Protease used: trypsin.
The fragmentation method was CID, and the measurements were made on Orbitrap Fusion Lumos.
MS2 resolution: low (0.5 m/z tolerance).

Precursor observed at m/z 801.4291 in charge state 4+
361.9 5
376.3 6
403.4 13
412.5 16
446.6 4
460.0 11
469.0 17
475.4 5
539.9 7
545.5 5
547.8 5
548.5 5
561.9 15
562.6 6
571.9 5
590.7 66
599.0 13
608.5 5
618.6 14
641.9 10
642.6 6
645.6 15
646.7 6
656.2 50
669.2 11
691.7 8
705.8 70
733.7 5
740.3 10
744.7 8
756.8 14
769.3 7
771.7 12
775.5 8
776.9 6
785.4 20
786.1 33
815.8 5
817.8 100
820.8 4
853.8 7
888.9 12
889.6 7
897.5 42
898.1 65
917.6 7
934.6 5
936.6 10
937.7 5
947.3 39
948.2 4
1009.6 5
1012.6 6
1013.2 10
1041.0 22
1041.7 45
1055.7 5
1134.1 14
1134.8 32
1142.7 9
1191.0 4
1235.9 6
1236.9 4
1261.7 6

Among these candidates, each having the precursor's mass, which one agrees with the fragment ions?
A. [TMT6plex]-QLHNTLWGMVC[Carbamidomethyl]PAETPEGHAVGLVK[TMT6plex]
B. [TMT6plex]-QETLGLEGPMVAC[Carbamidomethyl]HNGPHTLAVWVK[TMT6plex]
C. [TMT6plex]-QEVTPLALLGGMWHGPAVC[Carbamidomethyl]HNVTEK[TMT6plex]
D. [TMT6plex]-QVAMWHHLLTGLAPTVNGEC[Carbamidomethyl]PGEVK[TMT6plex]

A
Matched b and y ions stand at 34 for A, 5 for B, 6 for C and 6 for D.

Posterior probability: 0.99
Labelled peaks: b4(2+) 361.9; y1 376.3; b5(2+) 412.5; b6(2+) 469.0; y2 475.4; b7(2+) 561.9; b8(2+) 590.7; y15(3+) 599.0; b3 608.5; y10(2+) 618.6; y4 645.6; y4 isotope 646.7; b9(2+) 656.2; y11(2+) 669.2; b10(2+) 705.8; y12(2+) 733.7; y5 744.7; b11(2+) 785.4; y14(2+) 817.8; y15(2+) 897.5; b6 936.6; b6 isotope 937.7; y16(2+) 947.3; y8 1009.6; y17(2+) 1012.6; y18(2+) 1041.0; y19(2+) 1134.1; y10 1235.9; y10 isotope 1236.9